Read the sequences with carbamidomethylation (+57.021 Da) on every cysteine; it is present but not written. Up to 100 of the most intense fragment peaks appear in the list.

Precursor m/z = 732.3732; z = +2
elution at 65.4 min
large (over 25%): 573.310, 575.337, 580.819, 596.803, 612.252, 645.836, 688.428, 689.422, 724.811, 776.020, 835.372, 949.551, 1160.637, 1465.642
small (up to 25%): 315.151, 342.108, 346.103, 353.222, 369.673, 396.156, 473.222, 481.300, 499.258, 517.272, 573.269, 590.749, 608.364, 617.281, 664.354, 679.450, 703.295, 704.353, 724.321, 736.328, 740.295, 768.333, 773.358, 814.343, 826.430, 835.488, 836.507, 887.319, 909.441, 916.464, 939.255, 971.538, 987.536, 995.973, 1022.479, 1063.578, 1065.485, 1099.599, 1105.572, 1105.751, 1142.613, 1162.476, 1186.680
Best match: SSEPNNFITEVVK
Estimated probability: 99%
PTMs: none | Theoretical neutral mass: 1462.7304 Da | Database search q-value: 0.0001 | Protein: LETM1-like protein (SAMN05444388_102318, A0A1M6XAK3) | Position in protein: 83-95 | Neutral mass: 1462.732 Da | Order taken from the database: S1-E3, T9-K13
Peak labels: {"575.337": "y5+", "580.819": "y10++", "688.428": "y6+", "835.488": "y7+", "949.551": "y8+", "1063.578": "y9+", "1142.613": "y10-H2O+", "1160.637": "y10+"}

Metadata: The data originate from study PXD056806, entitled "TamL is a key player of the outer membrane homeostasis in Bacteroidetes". The sample was taken from Flavobacterium johnsoniae. Sample details: medium: CYE medium. The peptides come from proteins digested with trypsin. For these measurements the instrument was timsTOF Pro.